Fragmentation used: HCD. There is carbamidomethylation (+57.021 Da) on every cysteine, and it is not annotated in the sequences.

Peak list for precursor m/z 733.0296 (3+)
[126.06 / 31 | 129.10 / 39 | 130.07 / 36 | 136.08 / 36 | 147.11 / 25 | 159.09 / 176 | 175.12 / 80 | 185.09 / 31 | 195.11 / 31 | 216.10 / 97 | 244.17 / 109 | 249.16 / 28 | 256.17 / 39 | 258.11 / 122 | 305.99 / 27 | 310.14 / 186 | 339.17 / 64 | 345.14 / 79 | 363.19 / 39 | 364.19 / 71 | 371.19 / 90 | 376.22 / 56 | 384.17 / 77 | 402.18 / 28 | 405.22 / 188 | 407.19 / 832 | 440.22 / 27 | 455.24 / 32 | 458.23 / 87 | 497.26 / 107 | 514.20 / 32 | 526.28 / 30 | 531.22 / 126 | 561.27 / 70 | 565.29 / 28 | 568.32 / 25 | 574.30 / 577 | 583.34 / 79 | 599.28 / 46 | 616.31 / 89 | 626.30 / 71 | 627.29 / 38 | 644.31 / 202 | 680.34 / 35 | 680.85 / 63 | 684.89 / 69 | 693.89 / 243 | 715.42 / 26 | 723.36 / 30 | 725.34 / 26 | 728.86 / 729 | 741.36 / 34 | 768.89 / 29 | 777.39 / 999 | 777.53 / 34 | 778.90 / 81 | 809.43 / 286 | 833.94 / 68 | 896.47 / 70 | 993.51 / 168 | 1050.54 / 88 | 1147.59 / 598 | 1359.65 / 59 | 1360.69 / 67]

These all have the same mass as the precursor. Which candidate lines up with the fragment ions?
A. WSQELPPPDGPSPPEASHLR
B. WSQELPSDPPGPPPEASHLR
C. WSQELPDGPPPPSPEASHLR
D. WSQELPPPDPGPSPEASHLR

Choose D, WSQELPPPDPGPSPEASHLR. Matched b and y ions stand at 17 for A, 11 for B, 14 for C and 19 for D.

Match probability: 99%
Peak assignments: 175.12 y1+; 583.34 y5+; 809.43 y7+; 405.22 y7++; 896.47 y8+; 993.51 y9+; 497.26 y9++; 1050.54 y10+; 1147.59 y11+; 574.30 y11++; 1359.65 y13+; 680.34 y13++; 728.86 y14++; 777.39 y15++; 833.94 y16++; 402.18 b3+; 531.22 b4+; 644.31 b5+; 741.36 b6+; 440.22 y8-NH3++; 565.29 y11-H2O++; 384.17 b3-H2O+; 514.20 b4-NH3+; 626.30 b5-H2O+; 627.29 b5-NH3+; 723.36 b6-H2O+; 616.31 a5+; 185.09 internal PS; 195.11 internal PP; 216.10 internal SQ; 258.11 internal QE; 310.14 internal PPD; 339.17 internal PGPS; 345.14 internal SQE; 371.19 internal QEL; 407.19 internal PPPD; 458.23 internal SQEL; 561.27 internal PPPDPG; 159.09 imm W